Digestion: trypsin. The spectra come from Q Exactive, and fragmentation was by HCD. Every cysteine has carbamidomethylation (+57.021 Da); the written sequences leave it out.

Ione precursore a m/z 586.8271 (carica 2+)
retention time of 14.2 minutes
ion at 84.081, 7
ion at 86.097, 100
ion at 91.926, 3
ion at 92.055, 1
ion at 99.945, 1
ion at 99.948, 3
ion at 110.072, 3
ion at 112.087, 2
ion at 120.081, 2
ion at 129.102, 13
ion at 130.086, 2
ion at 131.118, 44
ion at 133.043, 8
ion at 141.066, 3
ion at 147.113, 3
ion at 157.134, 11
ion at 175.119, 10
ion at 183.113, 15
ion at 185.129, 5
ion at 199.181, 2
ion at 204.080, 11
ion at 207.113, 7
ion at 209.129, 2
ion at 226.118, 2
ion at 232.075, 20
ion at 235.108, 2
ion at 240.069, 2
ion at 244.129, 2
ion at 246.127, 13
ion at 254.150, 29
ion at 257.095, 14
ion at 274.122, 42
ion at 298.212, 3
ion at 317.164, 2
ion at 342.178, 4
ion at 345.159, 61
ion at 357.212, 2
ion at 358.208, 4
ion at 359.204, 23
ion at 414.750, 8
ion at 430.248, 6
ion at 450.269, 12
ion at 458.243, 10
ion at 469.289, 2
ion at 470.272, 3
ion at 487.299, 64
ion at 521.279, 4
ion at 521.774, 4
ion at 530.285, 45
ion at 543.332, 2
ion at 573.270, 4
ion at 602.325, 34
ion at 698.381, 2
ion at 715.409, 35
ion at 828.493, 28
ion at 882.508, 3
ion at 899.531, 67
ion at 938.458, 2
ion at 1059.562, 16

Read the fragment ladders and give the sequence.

The neutral mass calculated from the precursor m/z 586.8271 and charge 2+ is 1171.640 Da.

Beginning at water plus a proton (19.018), read the y ions from the C-terminus:
y1 175.119: +156.101 = R
y3 359.204: +184.085 = tentatively P + S, order unknown
y4 487.299: +128.095 = K
y5 602.325: +115.026 = D
y6 715.409: +113.084 = L/I
y7 828.493: +113.084 = L/I
y8 899.531: +71.038 = A
y9 1059.562: +160.031 = C(+57.02)
Subtract the last y ion from the whole peptide (MH+): 113.08 = L/I

b ladder (N-terminus first), start = proton (1.007):
b2 274.122: +273.115 = tentatively C(+57.02) + L/I, or S + W, order unknown
b3 345.159: +71.037 = A
b4 458.243: +113.084 = L/I

Sequence with mass gaps: LCALLDK[gap 184.085]R. Mass does not tell L from I, so L stands for either.

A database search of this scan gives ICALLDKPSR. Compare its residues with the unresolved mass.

Gap 184.085 -> PS (184.085)
The peptide's calculated mass is 1171.638 Da.

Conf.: confident
Marked peaks:
84.081  K-NH3 immonium
86.097  L/I immonium
112.087  R-NH3 immonium
133.043  C(cam) immonium
157.134  internal-AL-CO
175.119  y1
185.129  internal-AL
204.080  internal-CA-CO
232.075  internal-CA
244.129  internal-DK
246.127  a2
274.122  b2
298.212  internal-ALL
317.164  a3
342.178  y3-NH3
345.159  b3
357.212  internal-LDK
358.208  y6++
359.204  y3
414.750  y7++
430.248  a4
450.269  y8++
458.243  b4
469.289  y4-H2O
470.272  y4-NH3
487.299  y4
521.279  y9-H2O++
521.774  y9-NH3++
530.285  y9++
602.325  y5
698.381  y6-NH3
715.409  y6
828.493  y7
882.508  y8-NH3
899.531  y8
1059.562  y9